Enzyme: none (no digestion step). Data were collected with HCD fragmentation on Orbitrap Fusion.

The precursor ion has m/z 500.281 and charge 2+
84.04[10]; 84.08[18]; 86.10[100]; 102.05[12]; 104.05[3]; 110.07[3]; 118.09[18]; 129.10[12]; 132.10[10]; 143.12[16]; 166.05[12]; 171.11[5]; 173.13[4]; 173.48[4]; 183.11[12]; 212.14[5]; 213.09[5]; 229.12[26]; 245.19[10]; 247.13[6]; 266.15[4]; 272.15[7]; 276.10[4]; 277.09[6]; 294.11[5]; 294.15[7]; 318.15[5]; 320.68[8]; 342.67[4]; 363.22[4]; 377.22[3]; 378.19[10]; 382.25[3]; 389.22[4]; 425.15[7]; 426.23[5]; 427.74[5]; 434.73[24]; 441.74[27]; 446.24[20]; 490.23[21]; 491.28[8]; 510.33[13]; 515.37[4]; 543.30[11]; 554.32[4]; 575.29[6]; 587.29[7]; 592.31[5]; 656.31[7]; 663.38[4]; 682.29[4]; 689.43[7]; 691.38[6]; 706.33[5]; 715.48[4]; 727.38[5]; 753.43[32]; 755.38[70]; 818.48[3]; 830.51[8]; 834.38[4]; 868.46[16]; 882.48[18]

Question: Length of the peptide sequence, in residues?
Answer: Length: 9 residues.

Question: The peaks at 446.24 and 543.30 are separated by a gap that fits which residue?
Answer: A gap of 97.06 fits proline (P), residue mass 97.05.

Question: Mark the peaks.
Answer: 118.09 (y1); 247.13 (y2); 554.32 (y5); 389.22 (b3); 446.24 (b4); 543.30 (b5); 272.15 (b5(2+)); 320.68 (b6(2+)); 753.43 (b7); 377.22 (b7(2+)); 882.48 (b8); 441.74 (b8(2+)); 229.12 (y2-H2O); 212.14 (b2-CH4SO); 382.25 (b4-CH4SO); 689.43 (b7-CH4SO); 818.48 (b8-CH4SO); 491.28 (precursor-H2O(2+)); 143.12 (LG-CO internal); 171.11 (LG internal); 318.15 (M[Oxidation]LG internal); 84.04 (immonium E-H2O); 84.08 (immonium K-NH3); 86.10 (immonium L/I); 102.05 (immonium E); 104.05 (immonium M)

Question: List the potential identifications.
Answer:
* KM[Oxidation]LGPPLEV - 0.99